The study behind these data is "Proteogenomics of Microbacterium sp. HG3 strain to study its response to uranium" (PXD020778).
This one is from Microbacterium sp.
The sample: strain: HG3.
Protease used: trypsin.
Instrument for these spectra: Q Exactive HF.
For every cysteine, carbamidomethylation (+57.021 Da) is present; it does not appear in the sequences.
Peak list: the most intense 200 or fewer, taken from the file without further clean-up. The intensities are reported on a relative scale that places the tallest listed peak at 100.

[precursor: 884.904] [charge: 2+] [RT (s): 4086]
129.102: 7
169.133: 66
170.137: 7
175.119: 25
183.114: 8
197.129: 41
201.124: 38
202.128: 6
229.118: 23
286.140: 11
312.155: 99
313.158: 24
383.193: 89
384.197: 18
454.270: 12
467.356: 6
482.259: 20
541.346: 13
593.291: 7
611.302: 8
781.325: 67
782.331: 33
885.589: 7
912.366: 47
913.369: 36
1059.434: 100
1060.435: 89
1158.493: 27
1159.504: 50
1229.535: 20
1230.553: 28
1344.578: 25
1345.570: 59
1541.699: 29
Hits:
1) EVPVDAVFMGSCTNSR 80%
2) DIPVDAVFMGSCTNSR 20%
The fragments do not clearly separate these candidates.
Annotation, taking the likeliest candidate: 169.133 -> internal VP-CO | 170.137 -> internal VP-CO iso1 | 175.119 -> y1 | 197.129 -> internal VP | 201.124 -> a2 | 202.128 -> a2 iso1 | 229.118 -> b2 | 286.140 -> internal VDA | 312.155 -> internal PVD | 313.158 -> internal PVD iso1 | 383.193 -> internal PVDA | 384.197 -> internal PVDA iso1 | 482.259 -> internal PVDAV | 593.291 -> b6-H2O | 611.302 -> b6 | 781.325 -> y7 | 782.331 -> y7 iso1 | 912.366 -> y8 | 913.369 -> y8 iso1 | 1059.434 -> y9 | 1060.435 -> y9 iso1 | 1158.493 -> y10 | 1229.535 -> y11 | 1344.578 -> y12